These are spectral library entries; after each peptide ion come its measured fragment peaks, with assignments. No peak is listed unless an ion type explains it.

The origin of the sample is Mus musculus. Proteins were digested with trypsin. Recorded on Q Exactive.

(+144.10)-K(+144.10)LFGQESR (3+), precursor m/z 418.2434
101.0710 11 Imm-Q
102.0550 9 Imm-E
112.0870 11 Imm-R-NH3
120.0810 56 Imm-F
145.1090 54 tag ion
158.0920 39 y1-NH3
175.1190 70 y1
186.0870 21 internal-GQ
209.1560 93 b1²⁺
245.1240 23 y2-NH3
262.1510 100 y2
265.6980 29 b2²⁺
315.1300 11 internal-GQE
333.1550 9 internal-FGQ
339.2330 19 b3²⁺
367.7440 16 b4²⁺
373.1830 7 y3-H2O
374.1660 8 y3-NH3
391.1930 18 y3
431.7730 18 b5²⁺
502.2250 13 y4-NH3
519.2480 12 y4
530.3910 8 b2
559.2470 15 y5-NH3
576.2740 97 y5
706.3160 7 y6-NH3
723.3430 53 y6
836.4260 31 y7
Match confidence: highly likely, 90%

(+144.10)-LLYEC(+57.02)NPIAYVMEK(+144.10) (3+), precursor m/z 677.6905
102.0550 4 Imm-E
133.0430 6 Imm-C(cam)
136.0760 31 Imm-Y
145.1090 10 tag ion
183.1490 36 internal-PI-CO
207.1130 7 internal-AY-CO
211.1440 7 internal-PI
230.1980 4 a1
235.1080 12 internal-AY
235.1440 9 internal-YV-CO
258.1930 11 b1
263.1390 8 internal-YV
275.0810 12 internal-C(+57.02)N
282.1810 8 internal-PIA
291.2150 57 y1
334.1760 7 internal-AYV
371.2770 27 b2
402.2470 17 y2-H2O
420.2580 39 y2
506.3460 11 a3
534.3410 38 b3
551.2990 79 y3
635.3890 4 a4
650.3670 33 y4
663.3840 49 b4
795.4200 8 y5-H2O
813.4310 30 y5
823.4150 27 b5
866.4550 3 y6-H2O
884.4680 52 y6
909.4640 11 a6
919.4480 3 b6-H2O
920.4330 9 b6-NH3
937.4580 100 b6
997.5510 4 y7
1034.5140 3 b7
1094.6071 4 y8
1147.5959 5 b8
1218.6331 4 b9
Match confidence: almost certain, 99%

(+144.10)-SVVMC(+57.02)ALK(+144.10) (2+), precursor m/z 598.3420
145.1080 30 tag ion
204.1450 14 a1
232.0750 5 internal-C(+57.02)A
232.1410 50 b1
291.2150 100 y1
303.2150 17 a2
313.1990 5 b2-H2O
331.2100 65 b2
363.1160 9 internal-MC(+57.02)A
402.2840 18 a3
404.2990 46 y2
430.2780 62 b3
475.3370 34 y3
561.3190 16 b4
635.3670 53 y4
693.3560 6 a5
721.3500 10 b5
766.4080 70 y5
792.3850 10 b6
865.4770 42 y6
964.5530 16 y7
Match confidence: almost certain, 99%

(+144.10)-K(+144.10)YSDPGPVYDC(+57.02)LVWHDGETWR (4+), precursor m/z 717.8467
110.0710 17 Imm-H
127.0870 4 internal-PG-CO
133.0430 8 Imm-C(cam)
136.0760 21 Imm-Y
145.1080 13 tag ion
155.0810 10 internal-PG
159.0920 22 Imm-W
169.1340 20 internal-PV-CO
175.1190 18 y1
197.1290 8 internal-PV
209.1560 5 b1²⁺
246.1270 6 internal-C(+57.02)L-CO
253.0930 4 internal-HD
274.1220 4 internal-C(+57.02)L
276.0650 5 internal-DC(+57.02)
324.1460 5 internal-WH
325.1990 5 b3-H2O²⁺
334.2040 11 b3²⁺
351.2020 7 internal-PGPV
382.7120 7 b4-H2O²⁺
391.7180 100 b4²⁺
439.1280 11 internal-YDC(+57.02)
450.7010 8 y7²⁺
462.2460 10 y3
468.7550 16 b6²⁺
475.2180 6 internal-PVYD
514.2680 4 internal-PGPVY
517.2810 13 b7²⁺
535.2270 6 y8-NH3²⁺
566.8170 15 b8²⁺
629.2920 7 internal-PGPVYD
648.3090 47 y5
705.8610 11 b10²⁺
763.3370 29 y6
782.4290 54 b4
868.8770 4 y13²⁺
900.3960 30 y7
936.5050 14 b6
1086.4750 36 y8
1185.5439 14 y9
Match confidence: almost certain, 99%

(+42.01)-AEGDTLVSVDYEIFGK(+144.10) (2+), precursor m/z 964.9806
102.0550 16 Imm-E
120.0810 12 Imm-F
136.0760 28 Imm-Y
145.1090 18 tag ion
187.1080 7 internal-VS
187.1440 7 internal-TL-CO
199.0710 12 internal-DT-H2O
215.1390 10 internal-TL
217.0820 23 internal-DT
243.0970 36 b2
251.1030 16 internal-DY-CO
256.0930 25 internal-GDT-H2O
274.1030 24 internal-GDT
279.0970 16 internal-DY
284.0880 23 internal-EGD-H2O
291.2150 84 y1
293.1130 10 internal-YE
300.1190 25 b3
302.0980 35 internal-EGD
302.1340 13 internal-SVD
348.2360 86 y2
403.1450 17 internal-EGDT
408.1400 20 internal-DYE
415.1450 15 b4
495.3050 100 y3
498.1830 80 b5-H2O
516.1930 69 b5
608.3890 47 y4
611.2670 30 b6-H2O
629.2780 6 b6
642.3330 12 y10-NH3²⁺
737.4320 16 y5
900.4960 28 y6
1015.5240 21 y7
1114.5909 7 y8
1201.6230 28 y9
1300.6920 10 y10
Match confidence: almost certain, 99%